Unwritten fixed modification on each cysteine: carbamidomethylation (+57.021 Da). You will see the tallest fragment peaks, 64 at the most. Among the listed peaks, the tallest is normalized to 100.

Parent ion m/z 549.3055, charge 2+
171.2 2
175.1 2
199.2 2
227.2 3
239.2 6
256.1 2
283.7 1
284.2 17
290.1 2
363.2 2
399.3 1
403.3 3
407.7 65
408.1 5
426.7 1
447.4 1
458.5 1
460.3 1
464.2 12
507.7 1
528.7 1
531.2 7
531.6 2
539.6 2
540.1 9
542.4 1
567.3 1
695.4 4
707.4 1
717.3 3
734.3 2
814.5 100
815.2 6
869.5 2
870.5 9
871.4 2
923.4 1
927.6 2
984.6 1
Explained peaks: {"y1 +R": 175.1, "y2 +D": 290.1, "y3 +L": 403.3, "y4 +Q": 531.2, "y5 +W": 717.3, "y6 +P": 814.5, "y6(2+)": 407.7, "y7(2+) +I": 464.2, "b3 +LGI": 284.2, "b5 +PW": 567.3, "b6 +Q": 695.4, "b4-H2O": 363.2, "a3": 256.1, "prec-H2O(2+)": 540.1}
Best hit: LGIPWQLDR [0.99]
PTMs: none | Calculated mass: 1096.6029 Da | Explained intensity: 80% | Backbone bonds with an ion: 7 of 8 | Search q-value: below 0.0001 | Species: Prymnesium parvum

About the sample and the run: Source organism: Prymnesium parvum. The sample: strain: 12B1; material: lyophilized cell pellet; extract: tryptic peptides (urea/SDS lysate). Protein digestion was performed with trypsin. Run on Orbitrap Fusion, fragmented with CID. The fragment scans are low resolution (about ±0.5 m/z).